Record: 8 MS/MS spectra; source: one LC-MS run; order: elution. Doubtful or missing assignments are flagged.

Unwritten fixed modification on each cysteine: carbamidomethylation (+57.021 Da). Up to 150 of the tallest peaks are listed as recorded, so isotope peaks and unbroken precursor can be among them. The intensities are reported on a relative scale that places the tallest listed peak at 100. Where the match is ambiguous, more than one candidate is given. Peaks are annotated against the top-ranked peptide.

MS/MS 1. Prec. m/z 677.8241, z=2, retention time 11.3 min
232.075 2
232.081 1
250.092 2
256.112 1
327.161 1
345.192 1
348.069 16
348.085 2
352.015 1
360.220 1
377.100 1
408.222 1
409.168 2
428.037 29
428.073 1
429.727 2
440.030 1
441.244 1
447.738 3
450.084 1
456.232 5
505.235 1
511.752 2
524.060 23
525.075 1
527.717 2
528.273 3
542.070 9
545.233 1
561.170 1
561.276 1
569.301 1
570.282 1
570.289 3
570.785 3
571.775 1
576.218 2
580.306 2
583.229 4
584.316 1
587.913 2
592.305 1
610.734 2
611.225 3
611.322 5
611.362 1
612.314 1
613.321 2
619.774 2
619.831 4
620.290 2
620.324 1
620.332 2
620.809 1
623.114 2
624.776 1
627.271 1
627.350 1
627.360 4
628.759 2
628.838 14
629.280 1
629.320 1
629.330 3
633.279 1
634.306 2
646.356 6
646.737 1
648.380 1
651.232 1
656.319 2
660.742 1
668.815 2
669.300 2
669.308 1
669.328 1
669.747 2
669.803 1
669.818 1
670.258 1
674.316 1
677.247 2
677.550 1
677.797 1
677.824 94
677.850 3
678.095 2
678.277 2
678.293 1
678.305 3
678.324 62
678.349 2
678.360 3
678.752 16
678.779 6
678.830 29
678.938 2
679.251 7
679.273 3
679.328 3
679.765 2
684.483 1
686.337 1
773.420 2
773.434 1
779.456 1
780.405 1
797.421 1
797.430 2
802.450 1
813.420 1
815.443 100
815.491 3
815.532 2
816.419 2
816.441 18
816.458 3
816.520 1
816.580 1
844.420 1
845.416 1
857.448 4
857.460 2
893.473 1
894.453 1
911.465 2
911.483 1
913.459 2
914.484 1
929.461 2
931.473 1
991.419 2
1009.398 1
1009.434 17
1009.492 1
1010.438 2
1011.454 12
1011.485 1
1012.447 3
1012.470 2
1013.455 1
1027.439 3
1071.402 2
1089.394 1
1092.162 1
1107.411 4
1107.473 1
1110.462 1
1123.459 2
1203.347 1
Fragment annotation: 646.356 [y6+]; 1011.454 [y9+]; 570.282 [y10++]; 441.244 [b4+]; 528.273 [b5+]; 629.330 [y6-NH3+]; 816.419 [y8-H3PO4+]; 913.459 [y9-H3PO4+]; 561.276 [y10-H2O++]; 327.161 [b3-NH3+]; 611.322 [b6-H3PO4+]; 991.419 [b9-NH3+]; 628.838 [precursor-H3PO4++]; 668.815 [precursor-H2O++]; 669.308 [precursor-NH3++]; 677.824 [precursor++]; 669.803 [precursor-NH3++ iso1]
Interpretation: TNKPST(+79.97)PTTATR (0.75); alternatively TNKPS(+79.97)TPTTATR (0.15)
From protein: Spastin (SPAST, Q9UBP0) | Taxon: Homo sapiens

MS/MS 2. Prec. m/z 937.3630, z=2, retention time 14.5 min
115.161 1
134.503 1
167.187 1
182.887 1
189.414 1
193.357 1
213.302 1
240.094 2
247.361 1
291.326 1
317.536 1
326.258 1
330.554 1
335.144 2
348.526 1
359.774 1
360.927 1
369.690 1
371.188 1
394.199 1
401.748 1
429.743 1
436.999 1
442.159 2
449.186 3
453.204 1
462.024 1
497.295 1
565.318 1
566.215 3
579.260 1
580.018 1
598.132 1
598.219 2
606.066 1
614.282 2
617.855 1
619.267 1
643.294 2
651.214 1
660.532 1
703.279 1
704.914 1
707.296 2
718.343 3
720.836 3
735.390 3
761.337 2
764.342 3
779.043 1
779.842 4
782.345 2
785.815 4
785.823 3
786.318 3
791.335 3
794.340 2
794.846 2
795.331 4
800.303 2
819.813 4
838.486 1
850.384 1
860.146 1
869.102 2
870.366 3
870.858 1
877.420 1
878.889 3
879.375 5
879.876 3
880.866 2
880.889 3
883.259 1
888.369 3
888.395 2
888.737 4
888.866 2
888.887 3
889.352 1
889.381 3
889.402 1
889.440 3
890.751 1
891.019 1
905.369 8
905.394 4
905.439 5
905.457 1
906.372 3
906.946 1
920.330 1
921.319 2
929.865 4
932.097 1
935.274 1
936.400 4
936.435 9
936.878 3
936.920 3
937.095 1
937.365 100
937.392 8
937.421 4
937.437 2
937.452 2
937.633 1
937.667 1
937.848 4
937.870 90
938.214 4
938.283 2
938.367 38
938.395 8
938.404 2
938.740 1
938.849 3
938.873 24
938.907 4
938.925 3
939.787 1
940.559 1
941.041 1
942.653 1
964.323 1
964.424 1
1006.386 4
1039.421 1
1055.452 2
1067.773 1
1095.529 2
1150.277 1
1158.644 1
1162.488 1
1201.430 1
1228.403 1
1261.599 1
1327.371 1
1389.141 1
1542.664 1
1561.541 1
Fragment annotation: 335.144 [y2+]; 449.186 [y3+]; 1162.488 [y9+]; 703.279 [y11++]; 598.219 [b5+]; 964.323 [b8+]; 794.340 [y13-H3PO4++]; 371.188 [b4-H3PO4+]; 614.282 [b6-H3PO4+]; 888.369 [precursor-H3PO4++]; 794.846 [y13-H3PO4++ iso1]; 888.866 [precursor-H3PO4++ iso1]
Interpretation: TSS(+79.97)LENHDQM(+15.99)SVNCR (0.45); alternatively T(+79.97)SSLENHDQM(+15.99)SVNCR (0.30); alternatively TS(+79.97)SLENHDQM(+15.99)SVNCR (0.10)
From protein: Endoribonuclease Dicer (DICER1, Q9UPY3) | Taxon: Homo sapiens

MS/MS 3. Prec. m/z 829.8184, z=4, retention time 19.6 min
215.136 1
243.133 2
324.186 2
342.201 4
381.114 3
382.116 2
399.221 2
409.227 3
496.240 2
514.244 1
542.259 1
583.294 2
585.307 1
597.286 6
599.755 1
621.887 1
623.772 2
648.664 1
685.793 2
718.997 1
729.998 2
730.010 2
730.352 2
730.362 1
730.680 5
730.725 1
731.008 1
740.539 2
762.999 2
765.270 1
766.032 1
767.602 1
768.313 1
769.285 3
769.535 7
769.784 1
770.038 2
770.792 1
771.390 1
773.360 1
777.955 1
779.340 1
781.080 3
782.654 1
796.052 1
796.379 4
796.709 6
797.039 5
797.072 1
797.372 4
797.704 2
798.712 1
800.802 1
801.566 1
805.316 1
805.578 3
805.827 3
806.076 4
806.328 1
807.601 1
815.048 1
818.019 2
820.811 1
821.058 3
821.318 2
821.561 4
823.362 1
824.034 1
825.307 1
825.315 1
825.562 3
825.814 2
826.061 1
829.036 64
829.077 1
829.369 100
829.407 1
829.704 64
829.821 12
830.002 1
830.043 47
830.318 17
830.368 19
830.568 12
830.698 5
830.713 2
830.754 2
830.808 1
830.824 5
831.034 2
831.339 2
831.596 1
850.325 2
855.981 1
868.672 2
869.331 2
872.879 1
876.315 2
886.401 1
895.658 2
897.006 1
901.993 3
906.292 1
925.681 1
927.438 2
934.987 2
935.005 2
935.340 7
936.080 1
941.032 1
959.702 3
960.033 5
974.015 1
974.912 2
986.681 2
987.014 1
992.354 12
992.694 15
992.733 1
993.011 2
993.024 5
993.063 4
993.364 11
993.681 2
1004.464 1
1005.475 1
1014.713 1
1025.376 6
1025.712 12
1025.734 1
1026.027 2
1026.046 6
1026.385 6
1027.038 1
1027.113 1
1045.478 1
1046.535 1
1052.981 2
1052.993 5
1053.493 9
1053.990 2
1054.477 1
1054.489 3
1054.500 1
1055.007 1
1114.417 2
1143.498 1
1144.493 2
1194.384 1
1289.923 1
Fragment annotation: 409.227 [y3+]; 583.294 [y5+]; 886.401 [y8+]; 1144.493 [y10+]; 767.602 [y20+++]; 935.005 [y25+++]; 992.354 [y27+++]; 1025.376 [y28+++]; 769.285 [y28++++]; 243.133 [b2+]; 342.201 [b3+]; 399.221 [b4+]; 514.244 [b5+]; 496.240 [b5-H2O+]; 597.286 [b6-H2O+]; 215.136 [a2+]; 805.316 [precursor-H3PO4++++]; 825.315 [precursor-H2O++++]; 825.562 [precursor-NH3++++]; 829.821 [precursor++++]; 769.535 [y28++++ iso1]; 769.784 [y28++++ iso2]; 770.038 [y28++++ iso3]; 825.814 [precursor-NH3++++ iso1]; 826.061 [precursor-NH3++++ iso2]; 992.694 [y27+++ iso1]; 993.024 [y27+++ iso2]; 993.364 [y27+++ iso3]; 1025.712 [y28+++ iso1]; 1026.046 [y28+++ iso2]; 1026.385 [y28+++ iso3]
Interpretation: ELVGDTGSQEGDHEPS(+79.97)GS(+79.97)ETEEDTSSSPHR (0.25); alternatively ELVGDTGS(+79.97)QEGDHEPS(+79.97)GSETEEDTSSSPHR (0.25); alternatively ELVGDTGS(+79.97)QEGDHEPSGS(+79.97)ETEEDTSSSPHR (0.15); alternatively ELVGDTGSQEGDHEPS(+79.97)GSET(+79.97)EEDTSSSPHR (0.05)

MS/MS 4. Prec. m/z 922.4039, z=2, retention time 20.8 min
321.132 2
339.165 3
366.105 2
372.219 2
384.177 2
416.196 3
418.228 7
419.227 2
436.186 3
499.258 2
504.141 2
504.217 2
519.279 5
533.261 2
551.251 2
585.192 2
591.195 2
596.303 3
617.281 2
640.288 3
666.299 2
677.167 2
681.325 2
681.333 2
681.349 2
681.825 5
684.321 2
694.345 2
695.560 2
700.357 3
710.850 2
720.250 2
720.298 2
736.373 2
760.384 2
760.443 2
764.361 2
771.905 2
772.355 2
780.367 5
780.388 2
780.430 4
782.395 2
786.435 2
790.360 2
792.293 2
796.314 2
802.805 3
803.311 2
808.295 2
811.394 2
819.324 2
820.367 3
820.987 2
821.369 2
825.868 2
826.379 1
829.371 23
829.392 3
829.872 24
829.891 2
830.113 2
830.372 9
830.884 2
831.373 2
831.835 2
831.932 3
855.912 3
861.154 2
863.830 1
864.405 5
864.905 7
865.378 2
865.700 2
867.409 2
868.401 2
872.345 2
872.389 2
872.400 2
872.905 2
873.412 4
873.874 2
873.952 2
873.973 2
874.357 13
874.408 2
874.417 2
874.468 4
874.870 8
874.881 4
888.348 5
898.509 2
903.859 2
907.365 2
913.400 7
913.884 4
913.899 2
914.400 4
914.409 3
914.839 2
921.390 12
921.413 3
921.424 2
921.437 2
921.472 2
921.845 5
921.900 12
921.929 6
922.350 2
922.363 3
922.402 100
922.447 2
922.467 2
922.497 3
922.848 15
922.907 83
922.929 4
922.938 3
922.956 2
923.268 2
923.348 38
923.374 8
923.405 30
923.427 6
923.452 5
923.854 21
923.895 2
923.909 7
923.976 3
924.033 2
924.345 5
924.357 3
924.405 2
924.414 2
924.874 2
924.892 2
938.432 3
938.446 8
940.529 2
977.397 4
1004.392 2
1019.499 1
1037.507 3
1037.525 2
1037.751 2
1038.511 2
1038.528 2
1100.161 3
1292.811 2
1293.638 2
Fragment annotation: 418.228 [y4+]; 519.279 [y5+]; 780.367 [y8+]; 867.409 [y9+]; 938.446 [y10+]; 1037.507 [y11+]; 829.371 [y17++]; 864.905 [y18++]; 720.250 [b7+]; 977.397 [b10+]; 1019.499 [y11-H2O+]; 681.333 [y15-H3PO4++]; 780.388 [y17-H3PO4++]; 820.367 [y17-H2O++]; 551.251 [b6-H3PO4+]; 888.348 [b9-H2O+]; 873.412 [precursor-H3PO4++]; 913.400 [precursor-H2O++]; 913.884 [precursor-NH3++]; 922.402 [precursor++]; 366.105 [int. PTS(+79.97)]; 419.227 [y4+ iso1]; 829.872 [y17++ iso1]; 830.372 [y17++ iso2]; 913.899 [precursor-H2O++ iso1]; 1038.511 [y11+ iso1]
Interpretation: DAPTS(+79.97)PASVASSSSTPSSK (0.95)
From protein: Transducin-like enhancer protein 3 (TLE3, Q04726) | Taxon: Homo sapiens

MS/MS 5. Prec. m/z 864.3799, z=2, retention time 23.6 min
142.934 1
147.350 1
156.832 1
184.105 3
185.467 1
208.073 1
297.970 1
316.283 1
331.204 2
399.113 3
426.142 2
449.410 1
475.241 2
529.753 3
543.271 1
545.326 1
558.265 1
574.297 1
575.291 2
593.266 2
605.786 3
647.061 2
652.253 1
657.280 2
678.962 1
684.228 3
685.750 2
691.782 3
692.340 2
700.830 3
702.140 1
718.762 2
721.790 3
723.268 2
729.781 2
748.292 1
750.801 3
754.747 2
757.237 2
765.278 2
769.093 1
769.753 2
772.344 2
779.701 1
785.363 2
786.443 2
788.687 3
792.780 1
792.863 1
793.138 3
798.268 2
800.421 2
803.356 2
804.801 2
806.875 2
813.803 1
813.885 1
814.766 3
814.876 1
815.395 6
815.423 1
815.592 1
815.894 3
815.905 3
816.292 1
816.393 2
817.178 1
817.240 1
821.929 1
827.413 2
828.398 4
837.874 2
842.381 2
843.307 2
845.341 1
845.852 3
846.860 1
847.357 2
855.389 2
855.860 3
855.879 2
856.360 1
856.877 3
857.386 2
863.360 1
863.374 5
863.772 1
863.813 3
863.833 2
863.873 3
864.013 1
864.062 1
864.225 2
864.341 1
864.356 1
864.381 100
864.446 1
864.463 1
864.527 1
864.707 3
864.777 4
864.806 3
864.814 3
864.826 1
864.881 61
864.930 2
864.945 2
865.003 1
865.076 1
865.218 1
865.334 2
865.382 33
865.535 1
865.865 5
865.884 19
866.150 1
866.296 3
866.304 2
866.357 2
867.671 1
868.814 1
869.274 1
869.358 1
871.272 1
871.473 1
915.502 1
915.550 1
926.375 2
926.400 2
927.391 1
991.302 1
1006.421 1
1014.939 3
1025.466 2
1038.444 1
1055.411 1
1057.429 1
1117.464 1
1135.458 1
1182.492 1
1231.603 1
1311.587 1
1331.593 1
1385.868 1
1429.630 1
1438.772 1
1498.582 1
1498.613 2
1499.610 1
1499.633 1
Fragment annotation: 331.204 [y3+]; 574.297 [y5+]; 786.443 [y7+]; 915.502 [y8+]; 1498.613 [y13+]; 684.228 [b6+]; 700.830 [y13-H3PO4++]; 815.395 [precursor-H3PO4++]; 855.389 [precursor-H2O++]; 855.860 [precursor-NH3++]; 864.381 [precursor++]; 815.894 [precursor-H3PO4++ iso1]; 816.393 [precursor-H3PO4++ iso2]; 856.360 [precursor-NH3++ iso1]; 1499.610 [y13+ iso1]
Interpretation: TKGDS(+79.97)DEEVIQDGVR (0.75); alternatively T(+79.97)KGDSDEEVIQDGVR (0.15)
From protein: Iron-sulfur cluster assembly 1 homolog, mitochondrial (ISCA1, Q9BUE6) | Taxon: Homo sapiens

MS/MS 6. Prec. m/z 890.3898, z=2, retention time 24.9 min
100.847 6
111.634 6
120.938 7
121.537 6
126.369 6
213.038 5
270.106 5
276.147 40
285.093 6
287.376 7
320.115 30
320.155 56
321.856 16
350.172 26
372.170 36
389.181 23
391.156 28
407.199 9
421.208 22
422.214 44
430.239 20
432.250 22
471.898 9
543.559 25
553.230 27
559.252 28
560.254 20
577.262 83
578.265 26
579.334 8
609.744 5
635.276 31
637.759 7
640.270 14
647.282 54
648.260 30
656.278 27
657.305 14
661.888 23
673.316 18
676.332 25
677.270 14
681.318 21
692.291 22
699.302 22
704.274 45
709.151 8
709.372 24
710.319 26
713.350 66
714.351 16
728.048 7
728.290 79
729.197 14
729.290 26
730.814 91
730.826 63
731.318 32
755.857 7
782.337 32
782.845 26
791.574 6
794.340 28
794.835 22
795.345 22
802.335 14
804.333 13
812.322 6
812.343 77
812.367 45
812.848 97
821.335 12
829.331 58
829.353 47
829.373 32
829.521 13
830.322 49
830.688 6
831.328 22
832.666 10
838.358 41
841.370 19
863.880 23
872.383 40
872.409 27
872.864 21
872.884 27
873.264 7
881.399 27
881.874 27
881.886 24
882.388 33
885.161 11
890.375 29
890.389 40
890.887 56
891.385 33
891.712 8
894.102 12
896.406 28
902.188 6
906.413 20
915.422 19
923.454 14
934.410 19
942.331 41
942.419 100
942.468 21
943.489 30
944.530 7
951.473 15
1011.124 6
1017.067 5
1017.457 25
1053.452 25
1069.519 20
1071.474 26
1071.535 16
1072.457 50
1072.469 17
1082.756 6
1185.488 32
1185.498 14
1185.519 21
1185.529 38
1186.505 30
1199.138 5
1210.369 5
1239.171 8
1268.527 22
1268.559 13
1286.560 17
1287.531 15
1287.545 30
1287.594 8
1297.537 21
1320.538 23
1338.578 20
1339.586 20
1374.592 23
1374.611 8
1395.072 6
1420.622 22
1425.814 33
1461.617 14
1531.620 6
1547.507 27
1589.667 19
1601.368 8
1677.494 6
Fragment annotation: 432.250 [y4+]; 728.290 [y6+]; 829.331 [y7+]; 942.419 [y8+]; 1071.474 [y9+]; 1185.498 [y10+]; 1286.560 [y11+]; 730.814 [y13++]; 812.343 [y14++]; 320.155 [b3+]; 407.199 [b4+]; 838.358 [b8+]; 812.322 [y7-NH3+]; 1053.452 [y9-H2O+]; 1268.527 [y11-H2O+]; 635.276 [y11-NH3++]; 389.181 [b4-H2O+]; 577.262 [b6-H2O+]; 692.291 [b7-NH3+]; 821.335 [b8-NH3+]; 934.410 [b9-NH3+]; 881.399 [precursor-H2O++]; 881.874 [precursor-NH3++]; 890.389 [precursor++]; 350.172 [int. VYS]; 578.265 [b6-H2O+ iso1]; 729.290 [y6+ iso1]; 731.318 [y13++ iso1]; 812.848 [y14++ iso1]; 890.887 [precursor++ iso1]; 891.385 [precursor++ iso2]; 1072.469 [y9+ iso1]
Interpretation: GVYSSTNELTT(+79.97)DSTPK (0.40); alternatively GVYSSTNELTTDST(+79.97)PK (0.35); alternatively GVYSSTNELTTDS(+79.97)TPK (0.15); alternatively GVYSSTNELT(+79.97)TDSTPK (0.05)
From protein: NEDD4-binding protein 1 (N4BP1, O75113) | Taxon: Homo sapiens

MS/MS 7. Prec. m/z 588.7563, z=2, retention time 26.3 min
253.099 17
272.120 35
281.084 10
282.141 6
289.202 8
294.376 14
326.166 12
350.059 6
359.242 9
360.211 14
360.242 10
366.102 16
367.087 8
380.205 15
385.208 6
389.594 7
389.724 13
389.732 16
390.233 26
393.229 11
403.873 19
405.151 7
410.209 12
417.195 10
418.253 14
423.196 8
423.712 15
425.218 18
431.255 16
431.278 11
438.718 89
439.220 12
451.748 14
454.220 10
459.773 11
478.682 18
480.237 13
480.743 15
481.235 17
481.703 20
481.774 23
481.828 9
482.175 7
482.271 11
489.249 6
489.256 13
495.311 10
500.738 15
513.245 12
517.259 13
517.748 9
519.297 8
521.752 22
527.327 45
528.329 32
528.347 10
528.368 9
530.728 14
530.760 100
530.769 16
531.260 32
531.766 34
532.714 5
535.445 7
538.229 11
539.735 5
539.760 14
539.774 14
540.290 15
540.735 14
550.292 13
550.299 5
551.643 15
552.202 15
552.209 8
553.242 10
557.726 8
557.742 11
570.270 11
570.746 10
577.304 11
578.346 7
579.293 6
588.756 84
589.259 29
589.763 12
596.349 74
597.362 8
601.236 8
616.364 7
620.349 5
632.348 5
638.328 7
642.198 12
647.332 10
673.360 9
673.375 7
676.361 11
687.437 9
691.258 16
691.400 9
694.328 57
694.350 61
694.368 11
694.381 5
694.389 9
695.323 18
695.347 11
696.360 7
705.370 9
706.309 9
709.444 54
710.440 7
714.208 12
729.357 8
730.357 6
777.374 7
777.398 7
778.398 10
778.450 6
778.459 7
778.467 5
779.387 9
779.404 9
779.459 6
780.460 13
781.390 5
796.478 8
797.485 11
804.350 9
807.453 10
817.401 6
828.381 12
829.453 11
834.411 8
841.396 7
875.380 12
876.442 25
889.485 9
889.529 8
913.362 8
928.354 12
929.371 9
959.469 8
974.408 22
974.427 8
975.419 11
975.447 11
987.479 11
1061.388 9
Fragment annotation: 359.242 [y3+]; 527.327 [y5+]; 694.328 [y6+]; 974.408 [y8+]; 538.229 [y9++]; 596.349 [y6-H3PO4+]; 709.444 [y7-H3PO4+]; 876.442 [y8-H3PO4+]; 438.718 [y8-H3PO4++]; 489.249 [y9-H3PO4++]; 272.120 [b3-H3PO4+]; 385.208 [b4-H3PO4+]; 552.209 [b5-H3PO4+]; 539.774 [precursor-H3PO4++]; 588.756 [precursor++]; 439.220 [y8-H3PO4++ iso1]; 528.329 [y5+ iso1]; 589.259 [precursor++ iso1]; 589.763 [precursor++ iso2]; 975.419 [y8+ iso1]
Interpretation: TTS(+79.97)IS(+79.97)PALAR (0.95)
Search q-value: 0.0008 | From protein: TRAF2 and NCK-interacting protein kinase (TNIK, Q9UKE5) | Taxon: Homo sapiens

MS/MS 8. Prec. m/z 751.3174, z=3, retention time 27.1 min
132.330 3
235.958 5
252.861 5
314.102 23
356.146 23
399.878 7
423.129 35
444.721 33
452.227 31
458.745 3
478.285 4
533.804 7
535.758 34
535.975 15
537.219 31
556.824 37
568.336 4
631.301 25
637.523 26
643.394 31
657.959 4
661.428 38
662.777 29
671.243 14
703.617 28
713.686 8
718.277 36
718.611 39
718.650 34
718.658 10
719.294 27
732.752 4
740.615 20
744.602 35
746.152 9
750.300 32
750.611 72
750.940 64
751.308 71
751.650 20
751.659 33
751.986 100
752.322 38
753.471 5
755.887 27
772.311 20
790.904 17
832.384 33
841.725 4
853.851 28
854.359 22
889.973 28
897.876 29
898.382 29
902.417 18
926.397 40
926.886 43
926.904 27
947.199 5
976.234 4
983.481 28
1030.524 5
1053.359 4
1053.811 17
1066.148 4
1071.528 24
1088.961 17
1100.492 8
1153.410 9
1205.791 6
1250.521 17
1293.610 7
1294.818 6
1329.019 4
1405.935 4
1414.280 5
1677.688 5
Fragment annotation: 902.417 [y8+]; 535.758 [y10++]; 662.777 [y12++]; 897.876 [y17++]; 926.397 [y18++]; 772.311 [b8+]; 853.851 [y16-NH3++]; 1088.961 [y21-H2O++]; 718.658 [precursor-H3PO4+++]; 854.359 [y16-NH3++ iso1]; 898.382 [y17++ iso1]; 926.904 [y18++ iso1]
Interpretation: GDDLGAQDGVSS(+79.97)PAAS(+79.97)PGHVVR (0.55); alternatively GDDLGAQDGVS(+79.97)SPAAS(+79.97)PGHVVR (0.35)
From protein: Cerebellar degeneration-related protein 2-like (CDR2L, Q86X02) | Taxon: Homo sapiens

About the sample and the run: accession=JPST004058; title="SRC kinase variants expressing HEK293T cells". Species of origin: Homo sapiens. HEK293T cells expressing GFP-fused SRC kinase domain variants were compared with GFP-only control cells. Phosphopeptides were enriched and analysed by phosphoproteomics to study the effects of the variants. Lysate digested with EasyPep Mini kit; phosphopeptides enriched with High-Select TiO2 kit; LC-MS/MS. Sample conditions: strain: HEK293T; material: cell lysate; extract: TiO2 phosphopeptide enrichment; genotype: GFP only (control). Digested with trypsin.